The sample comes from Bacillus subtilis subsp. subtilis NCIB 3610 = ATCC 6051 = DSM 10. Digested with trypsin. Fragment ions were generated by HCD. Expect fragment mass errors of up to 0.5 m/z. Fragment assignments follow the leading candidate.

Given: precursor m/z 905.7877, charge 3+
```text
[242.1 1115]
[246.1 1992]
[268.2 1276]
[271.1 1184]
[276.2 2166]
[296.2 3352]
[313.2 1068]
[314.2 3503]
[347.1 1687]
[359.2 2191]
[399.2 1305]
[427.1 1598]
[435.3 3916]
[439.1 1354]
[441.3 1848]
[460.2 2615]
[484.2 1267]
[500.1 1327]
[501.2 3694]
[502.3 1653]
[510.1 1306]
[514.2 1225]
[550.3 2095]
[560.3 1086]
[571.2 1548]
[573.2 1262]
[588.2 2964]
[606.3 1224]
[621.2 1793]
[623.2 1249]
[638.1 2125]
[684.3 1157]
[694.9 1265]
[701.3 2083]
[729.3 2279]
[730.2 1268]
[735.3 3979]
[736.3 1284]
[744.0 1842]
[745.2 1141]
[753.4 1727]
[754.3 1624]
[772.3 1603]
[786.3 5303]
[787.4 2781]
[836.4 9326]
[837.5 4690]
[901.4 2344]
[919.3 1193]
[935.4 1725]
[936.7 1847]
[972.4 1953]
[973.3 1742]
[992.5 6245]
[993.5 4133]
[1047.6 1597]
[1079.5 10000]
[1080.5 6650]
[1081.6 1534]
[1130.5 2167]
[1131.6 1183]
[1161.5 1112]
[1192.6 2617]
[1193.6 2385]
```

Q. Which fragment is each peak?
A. 271.1 (b3) | 435.3 (y3) | 441.3 (b5) | 550.3 (y4) | 560.3 (a6) | 571.2 (b6-17) | 588.2 (b6) | 621.2 (y5) | 684.3 (b7-17) | 701.3 (b7) | 735.3 (y6) | 736.3 (y6+i) | 753.4 (y14^2 or b14-18^2) | 836.4 (y7) | 837.5 (y7+i) | 901.4 (b9-18) | 935.4 (y8) | 972.4 (y17^2) | 992.5 (y9) | 993.5 (y9+i) | 1047.6 (b10) | 1079.5 (y10) | 1080.5 (y10+i) | 1192.6 (y11)

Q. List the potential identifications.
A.
  AQAGLFLAM(+15.99)QYPSEISGVTNADFLR, confident

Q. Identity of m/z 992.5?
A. m/z 992.5 is assigned as y9, that is, the last 9 residues (GVTNADFLR), charge 1+.